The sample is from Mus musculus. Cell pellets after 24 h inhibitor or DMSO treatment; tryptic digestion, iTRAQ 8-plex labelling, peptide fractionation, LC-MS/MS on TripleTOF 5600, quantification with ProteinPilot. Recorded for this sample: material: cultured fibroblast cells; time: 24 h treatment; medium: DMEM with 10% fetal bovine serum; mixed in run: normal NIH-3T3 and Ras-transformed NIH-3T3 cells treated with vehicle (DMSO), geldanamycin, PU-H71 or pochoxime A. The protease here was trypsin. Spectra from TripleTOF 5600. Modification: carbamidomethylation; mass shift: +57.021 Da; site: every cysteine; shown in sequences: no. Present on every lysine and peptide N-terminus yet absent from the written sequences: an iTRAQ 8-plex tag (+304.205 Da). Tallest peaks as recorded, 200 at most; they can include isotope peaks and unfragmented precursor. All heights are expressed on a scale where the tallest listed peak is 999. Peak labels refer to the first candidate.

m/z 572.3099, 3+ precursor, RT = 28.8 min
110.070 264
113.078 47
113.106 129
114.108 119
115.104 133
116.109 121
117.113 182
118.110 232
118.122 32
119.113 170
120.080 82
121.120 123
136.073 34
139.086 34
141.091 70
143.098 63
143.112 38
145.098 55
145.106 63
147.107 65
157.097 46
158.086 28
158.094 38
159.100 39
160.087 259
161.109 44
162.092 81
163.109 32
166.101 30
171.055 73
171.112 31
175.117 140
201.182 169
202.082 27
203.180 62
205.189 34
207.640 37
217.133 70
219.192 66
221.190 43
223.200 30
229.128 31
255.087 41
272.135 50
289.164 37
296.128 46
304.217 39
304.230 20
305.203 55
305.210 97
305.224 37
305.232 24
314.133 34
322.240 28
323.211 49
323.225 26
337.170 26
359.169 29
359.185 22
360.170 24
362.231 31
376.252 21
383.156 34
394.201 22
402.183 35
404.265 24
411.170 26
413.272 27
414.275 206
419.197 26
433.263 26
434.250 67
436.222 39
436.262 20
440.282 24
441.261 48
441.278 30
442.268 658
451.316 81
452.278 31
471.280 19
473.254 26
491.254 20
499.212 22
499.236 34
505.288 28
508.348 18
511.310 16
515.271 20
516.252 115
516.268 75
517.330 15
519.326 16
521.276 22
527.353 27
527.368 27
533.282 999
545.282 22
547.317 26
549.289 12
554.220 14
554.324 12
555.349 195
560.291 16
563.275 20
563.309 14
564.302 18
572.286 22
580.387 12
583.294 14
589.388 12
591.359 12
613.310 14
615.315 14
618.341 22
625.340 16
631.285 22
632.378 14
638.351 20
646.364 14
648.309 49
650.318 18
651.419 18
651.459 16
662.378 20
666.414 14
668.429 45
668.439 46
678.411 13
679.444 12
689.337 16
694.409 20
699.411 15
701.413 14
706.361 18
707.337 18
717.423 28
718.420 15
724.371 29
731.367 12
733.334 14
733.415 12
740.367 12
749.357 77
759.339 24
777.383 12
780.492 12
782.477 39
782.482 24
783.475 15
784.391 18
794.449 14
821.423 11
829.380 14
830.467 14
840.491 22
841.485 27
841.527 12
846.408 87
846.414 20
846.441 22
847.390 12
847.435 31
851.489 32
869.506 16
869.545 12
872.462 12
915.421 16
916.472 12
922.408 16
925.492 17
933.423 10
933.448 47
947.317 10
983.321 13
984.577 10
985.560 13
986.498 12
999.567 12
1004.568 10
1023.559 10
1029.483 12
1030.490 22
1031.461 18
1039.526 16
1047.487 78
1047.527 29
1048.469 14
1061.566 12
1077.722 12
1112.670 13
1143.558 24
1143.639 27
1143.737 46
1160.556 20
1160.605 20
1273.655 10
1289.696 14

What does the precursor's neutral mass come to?
Evaluating 3 × (m/z − 1.00728) gives 1713.908 Da.

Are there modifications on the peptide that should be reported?
No, none to report.

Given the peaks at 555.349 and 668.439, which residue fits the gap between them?
Difference 113.090, in line with leucine or isoleucine (L/I) (residue mass 113.084).

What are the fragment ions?
175.12 = y(1) +R; 289.16 = y(2) +N; 436.22 = y(3) +F; 533.28 = y(4) +P; 648.31 = y(5) +D; 749.36 = y(6) +T; 846.41 = y(7) +P; 933.45 = y(8) +S; 1047.49 = y(9) +N; 1160.56 = y(10) +L; 1273.66 = y(11) +L; 442.27 = b(1) +H; 555.35 = b(2) +L; 668.44 = b(3) +L; 782.48 = b(4) +N; 869.51 = b(5) +S; 158.09 = y(1)-NH3; 272.14 = y(2)-NH3; 419.20 = y(3)-NH3; 515.27 = y(4)-H2O; 516.25 = y(4)-NH3; 631.29 = y(5)-NH3; 829.38 = y(7)-NH3; 915.42 = y(8)-H2O; 1029.48 = y(9)-H2O; 1143.56 = y(10)-NH3; 851.49 = b(5)-H2O; 414.28 = a(1); 527.37 = a(2); 202.08 = internal NS; 314.13 = internal PTD; 359.17 = internal PFN; 110.07 = immonium H; 305.21 = tag ion; 113.11 = reporter ion; 114.11 = reporter ion; 115.10 = reporter ion; 116.11 = reporter ion; 117.11 = reporter ion; 118.11 = reporter ion; 118.12 = reporter ion; 119.11 = reporter ion; 121.12 = reporter ion

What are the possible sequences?
1. HLLNSPTDPFNR [0.99]

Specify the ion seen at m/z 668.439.
m/z 668.439 is due to b(3), that is, the first 3 residues (HLL), charge 1+.

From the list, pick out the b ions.
b1, b2, b3, b4 and b5.

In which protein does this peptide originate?
Ubiquitin conjugation factor E4 B (Ube4b, Q9ES00), residues 1132 to 1143; number of other genes with the same peptide: 1.